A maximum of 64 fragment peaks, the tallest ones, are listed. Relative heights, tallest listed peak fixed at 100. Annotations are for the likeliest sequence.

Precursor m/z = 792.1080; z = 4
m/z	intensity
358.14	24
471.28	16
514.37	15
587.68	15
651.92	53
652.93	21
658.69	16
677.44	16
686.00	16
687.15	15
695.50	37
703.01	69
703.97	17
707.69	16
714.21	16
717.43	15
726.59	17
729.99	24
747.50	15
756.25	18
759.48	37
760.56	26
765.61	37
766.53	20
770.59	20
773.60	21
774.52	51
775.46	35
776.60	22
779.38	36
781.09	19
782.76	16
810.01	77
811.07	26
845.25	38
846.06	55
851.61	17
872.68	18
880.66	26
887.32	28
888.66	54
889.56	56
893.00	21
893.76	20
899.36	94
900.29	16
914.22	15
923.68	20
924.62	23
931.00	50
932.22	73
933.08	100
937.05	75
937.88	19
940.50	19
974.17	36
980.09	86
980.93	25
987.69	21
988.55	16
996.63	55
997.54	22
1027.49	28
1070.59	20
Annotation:
703.01: y10(2+)
759.48: y11(2+) +I
845.25: y13(2+) +AT
888.66: y14(2+) +S
932.22: y15(2+) +S
996.63: y16(2+) +Q
899.36: y23(3+)
937.05: y24(3+) +L
980.09: y25(3+) +E
358.14: b3 +DLE
471.28: b4 +L
940.50: b9
651.92: b12(2+) +SFQ
695.50: b13(2+) +S
774.52: b15(2+) +SA
729.99: b14-18(2+)
514.37: b10(2+) or y7(2+)
1027.49: y7 or b10
Suggested sequence: DLELGGHM[Oxidation]ASFQSSATIYDVC[Carbamidomethyl]FNHFFR
Chance of being right: 40%
Alternative assignments: DLELGGHM[Oxidation]ASFQSSATVYEVC[Carbamidomethyl]FNHFFR, 20%; DLELGGH[Oxidation]MASFQSSATIYDVC[Carbamidomethyl]FNHFFR, 10%

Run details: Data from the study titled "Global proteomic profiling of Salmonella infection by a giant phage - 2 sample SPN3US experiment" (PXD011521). Proteolytic enzyme: trypsin. Recorded on LTQ Orbitrap Velos. The fragment scans are low resolution (about ±0.5 m/z).